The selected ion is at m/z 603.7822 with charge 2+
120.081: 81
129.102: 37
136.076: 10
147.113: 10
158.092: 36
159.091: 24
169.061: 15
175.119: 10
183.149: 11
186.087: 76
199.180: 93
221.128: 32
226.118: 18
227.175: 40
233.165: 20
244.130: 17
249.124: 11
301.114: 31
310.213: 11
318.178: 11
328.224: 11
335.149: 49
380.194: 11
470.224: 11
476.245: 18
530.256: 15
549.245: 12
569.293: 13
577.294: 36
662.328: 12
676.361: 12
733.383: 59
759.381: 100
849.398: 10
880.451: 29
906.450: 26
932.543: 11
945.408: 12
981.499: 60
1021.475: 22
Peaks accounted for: 120.08: immonium F, 158.09: a2, 169.06: b2-17, 175.12: y1, 186.09: b2, 301.11: b3, 310.21: internal-PIV, 335.15: y2, 380.19: y6^2, 549.25: y4, 662.33: y5, 759.38: y6, 906.45: y7, 1021.48: y8
Candidates, best first: {"NADFPIVDC[+57.0215]R": 0.99}
Modifications: carbamidomethylation on C9 | Molecular formula: C51H79N15O17S | Calculated mass: 1205.5499 Da | Error: -0.0 ppm | Share of listed intensity explained: 44% | Backbone bonds with an ion: 7 of 9 | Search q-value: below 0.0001 | Protein: Phosphotransacetylase (Ferpe_2063, H9UF16) | Position in protein: 60-69 | Organism: Fervidobacterium pennivorans | Observed mass: 1205.550 Da | Residues the ladder does not order: N1-A2, V7-D8

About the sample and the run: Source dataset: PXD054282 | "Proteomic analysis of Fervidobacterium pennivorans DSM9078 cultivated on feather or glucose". The biological source of the sample is Fervidobacterium pennivorans DSM 9078. Experimental condition: strain: DSM 9078; genome: CP003260. The sample was digested using trypsin. Data were collected on Orbitrap Exploris 480.